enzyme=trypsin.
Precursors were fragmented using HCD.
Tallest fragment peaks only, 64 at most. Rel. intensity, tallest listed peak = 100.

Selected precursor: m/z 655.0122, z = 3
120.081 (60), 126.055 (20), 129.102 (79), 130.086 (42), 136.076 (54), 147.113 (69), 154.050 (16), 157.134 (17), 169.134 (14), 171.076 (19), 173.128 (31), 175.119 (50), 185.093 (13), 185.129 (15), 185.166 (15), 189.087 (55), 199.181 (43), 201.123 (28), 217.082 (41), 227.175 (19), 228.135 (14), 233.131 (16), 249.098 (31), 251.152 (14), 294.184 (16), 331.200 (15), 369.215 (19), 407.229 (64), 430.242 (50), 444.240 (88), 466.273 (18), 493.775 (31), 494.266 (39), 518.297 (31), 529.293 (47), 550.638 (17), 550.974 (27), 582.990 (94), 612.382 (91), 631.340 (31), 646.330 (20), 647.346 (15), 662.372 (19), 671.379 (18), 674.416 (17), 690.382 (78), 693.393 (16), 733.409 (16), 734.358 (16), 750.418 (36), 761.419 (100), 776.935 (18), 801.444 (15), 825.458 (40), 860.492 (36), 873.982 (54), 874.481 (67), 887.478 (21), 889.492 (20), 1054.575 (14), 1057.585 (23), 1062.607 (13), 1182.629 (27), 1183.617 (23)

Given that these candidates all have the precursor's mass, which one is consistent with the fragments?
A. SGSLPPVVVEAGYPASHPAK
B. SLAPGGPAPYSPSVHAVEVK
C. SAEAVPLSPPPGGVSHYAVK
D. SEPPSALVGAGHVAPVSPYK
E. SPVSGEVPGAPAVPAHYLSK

Candidate D.

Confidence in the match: very high
Peak assignments: y1 +K 147.113, y3 +PY 407.229, y4 +S 494.266, y6 +PV 690.382, y7 +A 761.419, y8 +V 860.492, y10 +GH 1054.575, y12 +GA 1182.629, y15 2+ +ALV 733.409, y16 2+ +S 776.935, y17 2+ +P 825.458, y17 3+ 550.638, y18 2+ +P 873.982, y18 3+ 582.990, b2 +SE 217.082, y1-H2O 129.102, y1-NH3 130.086, a2 189.087, internal VGA 228.135, internal PSAL 369.215, Y immonium 136.076, y17 3+ isotope 550.974, y18 2+ isotope 874.481